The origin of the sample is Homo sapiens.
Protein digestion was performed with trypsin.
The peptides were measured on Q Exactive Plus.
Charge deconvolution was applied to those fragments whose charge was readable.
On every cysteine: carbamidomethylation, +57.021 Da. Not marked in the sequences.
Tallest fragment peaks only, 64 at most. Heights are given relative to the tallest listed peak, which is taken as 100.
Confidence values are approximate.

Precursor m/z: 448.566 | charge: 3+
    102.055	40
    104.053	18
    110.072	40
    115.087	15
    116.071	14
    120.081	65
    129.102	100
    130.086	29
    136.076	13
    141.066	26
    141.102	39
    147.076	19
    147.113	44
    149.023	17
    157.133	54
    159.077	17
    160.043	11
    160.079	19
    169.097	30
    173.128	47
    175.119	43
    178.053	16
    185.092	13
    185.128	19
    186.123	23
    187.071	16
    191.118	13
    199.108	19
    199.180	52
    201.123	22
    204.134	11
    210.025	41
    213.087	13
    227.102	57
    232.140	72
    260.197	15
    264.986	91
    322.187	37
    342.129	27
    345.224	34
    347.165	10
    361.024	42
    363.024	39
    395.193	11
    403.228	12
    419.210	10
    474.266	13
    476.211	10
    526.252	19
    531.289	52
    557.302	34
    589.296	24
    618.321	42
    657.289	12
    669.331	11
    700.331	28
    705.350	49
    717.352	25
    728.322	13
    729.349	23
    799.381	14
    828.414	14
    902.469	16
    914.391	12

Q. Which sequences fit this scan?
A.
#1 ALDPEISSGEGLR	0.99

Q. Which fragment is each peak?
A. y1+ at 175.119; y3+ at 345.224; y4+ at 474.266; y5+ at 531.289; y6+ at 618.321; y7+ at 705.350; b2+ at 185.128; b5+ at 526.252; a2+ at 157.133; E immonium at 102.055

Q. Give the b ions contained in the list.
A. b2 and b5.